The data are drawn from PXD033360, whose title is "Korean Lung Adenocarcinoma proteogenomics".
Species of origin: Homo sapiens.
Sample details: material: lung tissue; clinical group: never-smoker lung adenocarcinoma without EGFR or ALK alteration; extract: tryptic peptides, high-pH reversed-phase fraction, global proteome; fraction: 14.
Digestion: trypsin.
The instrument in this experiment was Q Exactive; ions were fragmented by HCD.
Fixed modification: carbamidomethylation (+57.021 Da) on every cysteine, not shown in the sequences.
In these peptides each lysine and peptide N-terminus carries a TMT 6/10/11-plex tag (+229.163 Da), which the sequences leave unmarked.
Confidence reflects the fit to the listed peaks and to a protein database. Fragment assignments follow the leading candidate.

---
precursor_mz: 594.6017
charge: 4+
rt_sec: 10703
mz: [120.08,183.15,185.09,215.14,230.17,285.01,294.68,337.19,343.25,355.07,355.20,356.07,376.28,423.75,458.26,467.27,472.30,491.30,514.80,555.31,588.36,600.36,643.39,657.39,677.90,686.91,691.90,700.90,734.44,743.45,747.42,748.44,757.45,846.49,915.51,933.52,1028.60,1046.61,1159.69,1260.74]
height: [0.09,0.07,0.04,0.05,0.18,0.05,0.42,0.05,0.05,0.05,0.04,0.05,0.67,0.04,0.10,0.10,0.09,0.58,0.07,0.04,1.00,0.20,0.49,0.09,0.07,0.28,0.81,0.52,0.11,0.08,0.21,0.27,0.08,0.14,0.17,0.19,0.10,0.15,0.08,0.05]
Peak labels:
120.08,imm(F)
230.17,tag ion
294.68,y3(2+)
343.25,b1
376.28,y1
472.30,b2
491.30,y2
588.36,y3
600.36,b3
747.42,b4
846.49,b5
915.51,b6-H2O
933.52,b6
1028.60,b7-H2O
1046.61,b7
1159.69,b8
Interpretation: LEQFVSILM[Oxidation]ASIPLPDK [0.70] / LEQFVSILMASIP[Oxidation]LPDK [0.15]
Species: Homo sapiens